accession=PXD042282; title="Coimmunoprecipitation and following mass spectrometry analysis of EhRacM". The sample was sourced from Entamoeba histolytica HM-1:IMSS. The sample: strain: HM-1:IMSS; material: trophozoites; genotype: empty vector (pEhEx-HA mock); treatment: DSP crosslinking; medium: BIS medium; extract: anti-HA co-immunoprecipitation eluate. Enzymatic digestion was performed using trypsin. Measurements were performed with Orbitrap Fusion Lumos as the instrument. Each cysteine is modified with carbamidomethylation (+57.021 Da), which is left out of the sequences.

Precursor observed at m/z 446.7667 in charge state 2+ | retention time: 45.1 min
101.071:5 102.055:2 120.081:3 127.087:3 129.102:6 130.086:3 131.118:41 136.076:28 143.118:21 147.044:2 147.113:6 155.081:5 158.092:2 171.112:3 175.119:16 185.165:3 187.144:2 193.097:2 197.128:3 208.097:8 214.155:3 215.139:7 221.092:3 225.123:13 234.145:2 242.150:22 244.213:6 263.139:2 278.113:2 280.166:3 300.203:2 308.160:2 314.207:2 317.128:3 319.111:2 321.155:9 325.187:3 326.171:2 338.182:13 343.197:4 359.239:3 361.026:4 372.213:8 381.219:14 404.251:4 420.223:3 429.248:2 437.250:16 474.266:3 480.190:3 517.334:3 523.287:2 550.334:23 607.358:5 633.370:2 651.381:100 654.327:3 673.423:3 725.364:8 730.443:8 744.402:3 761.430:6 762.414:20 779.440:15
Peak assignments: immonium Q 101.071, immonium Y 136.076, y1-NH3 158.092, y1 175.119, internal-TL-CO 187.144, internal-TL-H2O 197.128, a2 214.155, internal-TL 215.139, b2-NH3 225.123, b2 242.150, internal-VY 263.139, internal-TLV 314.207, y2-NH3 321.155, b3-H2O 325.187, b3-NH3 326.171, y2 338.182, b3 343.197, y6-H2O²⁺ 381.219, y3-NH3 420.223, y3 437.250, y4 550.334, y5-H2O 633.370, y5 651.381, y6-H2O 761.430, y6-NH3 762.414, y6 779.440
Likeliest peptide: LQTLVYR 99%
Chemical formula: C41H69N11O11
Precursor error: +1.2 ppm
Cleavages seen: 6 of 6
Order not shown by the fragments: none